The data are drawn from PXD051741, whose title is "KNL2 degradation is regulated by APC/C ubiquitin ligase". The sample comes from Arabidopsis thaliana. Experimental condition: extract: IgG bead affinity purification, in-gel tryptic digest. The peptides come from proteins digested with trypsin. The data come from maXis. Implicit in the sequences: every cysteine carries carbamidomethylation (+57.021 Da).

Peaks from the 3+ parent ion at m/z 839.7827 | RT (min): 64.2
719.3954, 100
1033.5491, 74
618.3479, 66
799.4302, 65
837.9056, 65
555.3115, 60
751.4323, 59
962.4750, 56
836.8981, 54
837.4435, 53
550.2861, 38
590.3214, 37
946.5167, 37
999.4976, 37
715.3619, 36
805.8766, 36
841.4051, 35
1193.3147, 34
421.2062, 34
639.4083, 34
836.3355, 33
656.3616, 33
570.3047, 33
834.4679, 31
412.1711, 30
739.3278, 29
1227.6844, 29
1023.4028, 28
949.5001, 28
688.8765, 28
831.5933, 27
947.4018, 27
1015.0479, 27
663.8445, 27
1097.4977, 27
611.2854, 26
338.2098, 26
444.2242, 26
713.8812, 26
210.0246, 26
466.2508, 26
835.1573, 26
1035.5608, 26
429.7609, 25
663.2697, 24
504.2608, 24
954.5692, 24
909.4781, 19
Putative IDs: {"AELLQTLSDATVELSNLTTALGEK": "highly likely, 90%"}
Molecular formula: C108H185N27O41
Calculated monoisotopic mass: 2516.3221 Da
Error: +1.6 ppm
Share of listed intensity explained: 24%
Backbone bonds with an ion: 6 of 23
Observed mass: 2516.326 Da
Order not fixed by the main ion series: A1-Q5, L7-L14, N16-L17, T19-K24
Fragment annotation:
555.31  b5
618.35  y6
656.36  b6
719.40  y7
751.43  b7-18
946.52  y9
1033.55  y10